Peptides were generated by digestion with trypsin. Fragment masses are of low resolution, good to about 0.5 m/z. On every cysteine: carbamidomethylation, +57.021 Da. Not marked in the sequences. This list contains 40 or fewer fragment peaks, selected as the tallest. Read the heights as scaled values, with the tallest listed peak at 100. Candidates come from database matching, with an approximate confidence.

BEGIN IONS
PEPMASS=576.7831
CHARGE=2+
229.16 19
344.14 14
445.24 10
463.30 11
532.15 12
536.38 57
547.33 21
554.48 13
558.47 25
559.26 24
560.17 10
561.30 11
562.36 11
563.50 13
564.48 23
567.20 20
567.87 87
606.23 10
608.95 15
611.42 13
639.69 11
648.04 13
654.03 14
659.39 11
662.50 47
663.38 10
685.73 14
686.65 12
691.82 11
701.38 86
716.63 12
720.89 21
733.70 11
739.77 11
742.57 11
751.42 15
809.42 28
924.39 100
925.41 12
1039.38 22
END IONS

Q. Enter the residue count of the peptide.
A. 9 amino acid residues.

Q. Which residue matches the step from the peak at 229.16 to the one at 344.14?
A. The gap comes to 114.98. The residue that fits is aspartate (D), residue mass 115.03.

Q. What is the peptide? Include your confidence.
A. LDDFDWTIK
Confidence: 0.99

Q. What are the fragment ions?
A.
mz,ion
924.39,y_7
567.87,prec-H2O 2+
662.50,y_5
809.42,y_6
1039.38,y_8
547.33,y_4
229.16,b_2
344.14,b_3
925.41,y_7 iso1
663.38,y_5 iso1
606.23,b_5

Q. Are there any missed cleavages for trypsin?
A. None.

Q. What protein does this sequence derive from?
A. Metalloendopeptidase (CGI_10025876, K1QWK6), residues 850 to 858; number of other genes with the same peptide: 2.